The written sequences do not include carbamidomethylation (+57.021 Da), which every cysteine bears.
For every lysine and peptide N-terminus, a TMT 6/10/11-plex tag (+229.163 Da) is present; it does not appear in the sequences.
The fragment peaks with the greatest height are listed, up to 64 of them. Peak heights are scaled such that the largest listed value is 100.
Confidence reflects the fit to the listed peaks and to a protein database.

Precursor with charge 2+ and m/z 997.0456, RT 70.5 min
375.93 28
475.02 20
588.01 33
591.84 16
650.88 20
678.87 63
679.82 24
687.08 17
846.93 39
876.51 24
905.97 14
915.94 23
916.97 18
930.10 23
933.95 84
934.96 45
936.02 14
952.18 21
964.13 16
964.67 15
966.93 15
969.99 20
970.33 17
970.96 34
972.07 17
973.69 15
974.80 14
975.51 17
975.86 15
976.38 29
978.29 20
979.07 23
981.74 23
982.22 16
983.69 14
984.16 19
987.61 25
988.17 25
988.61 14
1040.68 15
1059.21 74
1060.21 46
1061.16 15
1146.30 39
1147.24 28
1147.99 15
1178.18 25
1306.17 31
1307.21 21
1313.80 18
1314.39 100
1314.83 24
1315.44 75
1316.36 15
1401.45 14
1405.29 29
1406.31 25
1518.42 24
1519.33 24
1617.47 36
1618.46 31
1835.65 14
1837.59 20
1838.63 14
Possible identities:
1) DCSSPASPFQVLVK	secure
Mods: only the fixed ones; Chemical formula: C83[13C]8H147N19[15N]2O26S; Monoisotopic mass: 1992.0756 Da; Precursor error: +0.5 ppm; Share of listed intensity explained: 58%; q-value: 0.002; Protein match: BMP-binding endothelial regulator protein (BMPER, Q8N8U9); Taxon: Homo sapiens; Neutral mass: 1992.077 Da
Fragment matches: 375.93 y1+ | 475.02 y2+ | 588.01 y3+ | 591.84 b3+ | 650.88 a4+ | 678.87 b4+ | 679.82 b4+ isotope | 687.08 y4+ | 846.93 b6+ | 915.94 b7-H2O+ | 933.95 b7+ | 934.96 b7+ isotope | 987.61 p-H2O++ | 1059.21 y7+ | 1060.21 y7+ isotope | 1146.30 y8+ | 1147.24 y8+ isotope | 1178.18 b9+ | 1306.17 b10+ | 1307.21 b10+ isotope | 1314.39 y10+ | 1401.45 y11+ | 1405.29 b11+ | 1406.31 b11+ isotope | 1518.42 b12+ | 1519.33 b12+ isotope | 1617.47 b13+ | 1618.46 b13+ isotope

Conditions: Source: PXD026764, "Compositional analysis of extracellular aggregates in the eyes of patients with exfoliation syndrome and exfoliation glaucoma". Material from Homo sapiens was analysed. Capsules decellularized, lysed in SDS, S-trap trypsin digestion, TMT 11-plex labeling, pH 9 reversed-phase step elution by ACN percentage, then low-pH C18 nanoLC on Orbitrap Fusion with MS3 reporter detection. Sample details: material: lens capsule; fraction: 29% acetonitrile elution step. The enzyme used for digestion was trypsin. For these measurements the instrument was Orbitrap Fusion and fragmentation was done by CID. Fragment m/z values are accurate only to about 0.5.